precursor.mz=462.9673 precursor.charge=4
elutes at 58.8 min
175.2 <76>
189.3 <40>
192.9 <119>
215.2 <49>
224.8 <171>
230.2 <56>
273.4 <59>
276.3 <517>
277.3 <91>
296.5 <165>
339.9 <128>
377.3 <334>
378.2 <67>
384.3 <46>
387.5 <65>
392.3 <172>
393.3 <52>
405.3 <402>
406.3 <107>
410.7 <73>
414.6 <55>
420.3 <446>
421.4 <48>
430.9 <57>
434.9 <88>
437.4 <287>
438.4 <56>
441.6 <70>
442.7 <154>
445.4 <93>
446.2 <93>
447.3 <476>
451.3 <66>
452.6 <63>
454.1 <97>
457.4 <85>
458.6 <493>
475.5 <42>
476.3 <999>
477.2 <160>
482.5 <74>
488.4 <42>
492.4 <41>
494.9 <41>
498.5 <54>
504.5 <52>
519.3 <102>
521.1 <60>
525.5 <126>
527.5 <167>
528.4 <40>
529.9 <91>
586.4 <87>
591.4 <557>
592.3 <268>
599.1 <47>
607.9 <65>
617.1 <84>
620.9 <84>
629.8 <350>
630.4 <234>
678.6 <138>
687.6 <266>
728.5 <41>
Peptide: [TMT6plex]-M[Oxidation]VDSLQTSLDAETR plus a calcium ion in place of two protons (+37.947 Da), site not determined (confidence 90%)
Observed mass: 1847.840 Da
Labelled peaks: y1+ (175.2); y2+ (276.3); y3+ (405.3); y9++ (529.9); y10++ (586.4); y11++ (629.8); b1+ (377.3); b3+ (591.4); y11-H2O++ (620.9); y4+ or b2+ (476.3); y12++ or b10++ (687.6); parent-H2O++++ (458.6); b1+ isotope (378.2); y3+ isotope (406.3); b3+ isotope (592.3)

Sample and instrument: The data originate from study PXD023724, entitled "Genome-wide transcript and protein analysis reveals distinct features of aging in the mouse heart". The sample analysed here came from Mus musculus. Conditions of this sample: strain: Diversity Outbred; material: heart; mixed in run: 10 mice of ages 6, 12 and 18 months, both sexes. The digestion used trypsin. MS/MS on Orbitrap Fusion, fragmentation by CID. Fragments were measured at unit resolution, so match them within 0.5 m/z.